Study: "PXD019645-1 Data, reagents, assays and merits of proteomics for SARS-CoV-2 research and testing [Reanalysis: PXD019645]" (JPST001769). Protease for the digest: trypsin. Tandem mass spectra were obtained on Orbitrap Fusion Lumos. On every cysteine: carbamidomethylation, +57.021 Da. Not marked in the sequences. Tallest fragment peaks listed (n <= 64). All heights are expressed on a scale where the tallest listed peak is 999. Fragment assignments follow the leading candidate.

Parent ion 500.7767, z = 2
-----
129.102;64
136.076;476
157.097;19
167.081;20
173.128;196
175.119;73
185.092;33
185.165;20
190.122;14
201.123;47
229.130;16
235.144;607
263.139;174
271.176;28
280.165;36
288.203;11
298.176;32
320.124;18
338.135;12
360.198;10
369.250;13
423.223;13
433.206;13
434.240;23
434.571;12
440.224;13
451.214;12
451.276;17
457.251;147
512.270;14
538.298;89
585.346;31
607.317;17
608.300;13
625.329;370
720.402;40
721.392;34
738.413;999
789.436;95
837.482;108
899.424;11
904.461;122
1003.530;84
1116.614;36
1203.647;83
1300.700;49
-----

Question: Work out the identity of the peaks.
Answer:
mz,ion
175.119,y1 +R
288.203,y2 +L
538.298,y4 +SY
625.329,y5 +S
738.413,y6 +L
837.482,y7 +V
263.139,b2 +YV
271.176,y2-NH3
434.240,y3-NH3
607.317,y5-H2O
608.300,y5-NH3
720.402,y6-H2O
721.392,y6-NH3
235.144,a2
173.128,int(LS-CO)
201.123,int(LS)
320.124,int(SSY-H2O)
338.135,int(SSY)
136.076,imm(Y)

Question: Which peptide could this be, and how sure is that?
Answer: YVLSSYLR (confidence 99%)

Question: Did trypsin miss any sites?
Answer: Missed cleavages: none.